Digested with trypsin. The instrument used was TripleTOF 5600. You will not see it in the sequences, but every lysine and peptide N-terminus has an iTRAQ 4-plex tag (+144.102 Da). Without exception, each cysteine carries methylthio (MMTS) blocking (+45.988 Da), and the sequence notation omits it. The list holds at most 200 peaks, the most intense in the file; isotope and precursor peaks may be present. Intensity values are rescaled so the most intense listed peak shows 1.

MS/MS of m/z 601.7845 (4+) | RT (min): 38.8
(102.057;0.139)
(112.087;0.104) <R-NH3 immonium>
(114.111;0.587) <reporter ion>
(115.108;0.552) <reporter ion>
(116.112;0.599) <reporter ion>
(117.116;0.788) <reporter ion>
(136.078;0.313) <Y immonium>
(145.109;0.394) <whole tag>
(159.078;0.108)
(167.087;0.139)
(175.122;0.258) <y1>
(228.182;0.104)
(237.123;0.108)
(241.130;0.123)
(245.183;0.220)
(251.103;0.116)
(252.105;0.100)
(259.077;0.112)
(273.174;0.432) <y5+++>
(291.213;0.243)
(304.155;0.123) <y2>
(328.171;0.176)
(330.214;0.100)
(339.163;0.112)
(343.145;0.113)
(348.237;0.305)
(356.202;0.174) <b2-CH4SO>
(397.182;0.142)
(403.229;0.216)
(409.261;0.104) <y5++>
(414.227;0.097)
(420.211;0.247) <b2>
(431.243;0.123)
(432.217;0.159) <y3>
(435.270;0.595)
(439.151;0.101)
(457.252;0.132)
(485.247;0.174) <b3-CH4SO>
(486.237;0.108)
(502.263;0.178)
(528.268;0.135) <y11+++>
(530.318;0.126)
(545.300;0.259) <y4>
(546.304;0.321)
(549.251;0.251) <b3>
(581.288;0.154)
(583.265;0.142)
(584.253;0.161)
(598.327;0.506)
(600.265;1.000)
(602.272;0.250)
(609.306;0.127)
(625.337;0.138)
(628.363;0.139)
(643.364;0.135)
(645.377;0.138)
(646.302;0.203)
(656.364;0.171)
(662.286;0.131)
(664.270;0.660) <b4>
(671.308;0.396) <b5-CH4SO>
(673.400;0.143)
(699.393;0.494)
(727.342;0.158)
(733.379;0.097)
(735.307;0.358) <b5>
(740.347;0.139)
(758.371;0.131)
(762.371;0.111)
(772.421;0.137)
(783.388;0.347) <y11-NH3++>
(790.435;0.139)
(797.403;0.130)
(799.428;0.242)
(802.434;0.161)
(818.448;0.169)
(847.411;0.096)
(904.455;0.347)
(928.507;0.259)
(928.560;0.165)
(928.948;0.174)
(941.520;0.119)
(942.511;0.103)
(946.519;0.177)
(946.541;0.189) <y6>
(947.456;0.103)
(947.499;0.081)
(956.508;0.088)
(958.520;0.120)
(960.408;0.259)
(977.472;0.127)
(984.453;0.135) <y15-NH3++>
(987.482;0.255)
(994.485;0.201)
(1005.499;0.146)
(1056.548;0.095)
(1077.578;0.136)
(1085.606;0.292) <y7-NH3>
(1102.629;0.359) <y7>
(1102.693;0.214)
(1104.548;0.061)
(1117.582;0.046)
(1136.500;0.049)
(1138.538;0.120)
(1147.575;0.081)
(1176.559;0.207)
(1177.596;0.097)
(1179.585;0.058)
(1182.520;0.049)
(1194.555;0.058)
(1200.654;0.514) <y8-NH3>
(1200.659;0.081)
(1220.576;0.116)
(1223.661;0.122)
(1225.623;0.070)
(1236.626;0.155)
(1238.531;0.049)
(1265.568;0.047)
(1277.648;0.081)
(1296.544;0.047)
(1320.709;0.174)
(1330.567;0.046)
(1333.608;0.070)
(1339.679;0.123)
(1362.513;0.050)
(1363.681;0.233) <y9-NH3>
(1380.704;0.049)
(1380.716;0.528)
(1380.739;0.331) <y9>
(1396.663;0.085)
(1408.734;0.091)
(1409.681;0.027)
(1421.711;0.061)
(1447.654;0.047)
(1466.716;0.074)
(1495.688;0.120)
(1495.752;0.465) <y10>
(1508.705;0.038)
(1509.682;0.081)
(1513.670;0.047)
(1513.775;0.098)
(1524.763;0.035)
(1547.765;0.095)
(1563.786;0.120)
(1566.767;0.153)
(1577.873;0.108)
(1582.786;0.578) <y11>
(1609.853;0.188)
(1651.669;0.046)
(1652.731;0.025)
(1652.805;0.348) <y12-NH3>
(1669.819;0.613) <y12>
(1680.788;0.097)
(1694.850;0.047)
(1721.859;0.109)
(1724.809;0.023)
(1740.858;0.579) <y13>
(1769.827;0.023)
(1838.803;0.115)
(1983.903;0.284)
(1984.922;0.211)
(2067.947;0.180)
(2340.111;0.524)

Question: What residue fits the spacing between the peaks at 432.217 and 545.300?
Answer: The residue matching the gap of 113.083 is leucine or isoleucine (L/I), residue mass 113.084.

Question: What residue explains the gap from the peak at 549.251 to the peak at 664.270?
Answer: The residue matching the gap of 115.019 is aspartate (D), residue mass 115.027.

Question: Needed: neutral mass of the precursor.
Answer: The calculation (m/z − 1.00728) × 4 returns 2403.109 Da.

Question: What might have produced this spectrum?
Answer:
* QM(ox)EDASSDYDREKLQER	very strong, 99%

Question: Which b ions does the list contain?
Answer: b2, b3, b4 and b5.

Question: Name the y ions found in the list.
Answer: y1, y2, y3, y4, y5, y6, y7, y9, y10, y11, y12 and y13.

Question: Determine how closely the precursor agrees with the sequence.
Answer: Compared with the calculated m/z (601.7877), the error amounts to -5.3 ppm.

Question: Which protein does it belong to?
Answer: Chaperonin GroEL (groEL, B5EN19), residues 352 to 368.